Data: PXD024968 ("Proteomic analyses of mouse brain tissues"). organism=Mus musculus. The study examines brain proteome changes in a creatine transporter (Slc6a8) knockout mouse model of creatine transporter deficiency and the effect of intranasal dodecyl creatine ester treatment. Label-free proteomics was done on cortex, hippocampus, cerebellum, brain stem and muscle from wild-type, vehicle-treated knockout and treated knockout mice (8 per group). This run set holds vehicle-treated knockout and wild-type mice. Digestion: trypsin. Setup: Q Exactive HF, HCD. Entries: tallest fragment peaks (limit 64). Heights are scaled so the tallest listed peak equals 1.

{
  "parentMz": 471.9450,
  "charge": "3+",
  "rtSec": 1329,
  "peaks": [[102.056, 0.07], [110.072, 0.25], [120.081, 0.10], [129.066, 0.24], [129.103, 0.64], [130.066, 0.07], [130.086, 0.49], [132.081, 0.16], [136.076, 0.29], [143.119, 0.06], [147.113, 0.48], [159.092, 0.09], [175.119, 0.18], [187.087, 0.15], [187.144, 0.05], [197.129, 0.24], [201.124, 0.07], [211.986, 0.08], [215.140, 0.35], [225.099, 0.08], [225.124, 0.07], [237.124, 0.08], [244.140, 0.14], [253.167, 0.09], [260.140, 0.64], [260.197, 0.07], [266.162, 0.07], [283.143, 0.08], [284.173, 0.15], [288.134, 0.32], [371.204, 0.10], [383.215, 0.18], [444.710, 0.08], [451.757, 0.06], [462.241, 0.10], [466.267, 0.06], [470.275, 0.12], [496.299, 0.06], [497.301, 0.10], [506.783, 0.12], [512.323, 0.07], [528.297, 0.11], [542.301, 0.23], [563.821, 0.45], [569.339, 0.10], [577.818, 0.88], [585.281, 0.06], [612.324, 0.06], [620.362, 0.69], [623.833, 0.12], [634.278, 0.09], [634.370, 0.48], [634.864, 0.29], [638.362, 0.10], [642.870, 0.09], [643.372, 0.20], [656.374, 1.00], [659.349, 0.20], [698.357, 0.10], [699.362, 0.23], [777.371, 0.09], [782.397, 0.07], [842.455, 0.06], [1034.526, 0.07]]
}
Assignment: IRIEGTRGEAALK, 99%
Modifications: none | Formula: C60H108N20O19 | Error: +2.3 ppm | Backbone bonds with an ion: 7 of 12 | From protein: Titin (Ttn, A2ASS6) | Protein positions: 1610-1622 | Precursor neutral mass: 1412.813 Da | Order not shown by the fragments: I1-E4, T6-G8
Peak labels: Imm-E 102.06, y1-H2O 129.10, y1-NH3 130.09, y1 147.11, b2-NH3 253.17, y2 260.20, y5^2 266.16, y9^2 451.76, precursor-NH3^3 466.27, b9^2 506.78, b4 512.32, b10^2 542.30, y11-H2O^2 563.82, b5 569.34, b11^2 577.82, b12^2 634.37
Probably co-isolated: TWSVVSHK/2 at m/z 472.25, with y2 284.17, b2 288.13, y3 371.20, y4 470.28, y6 656.37, y7 842.46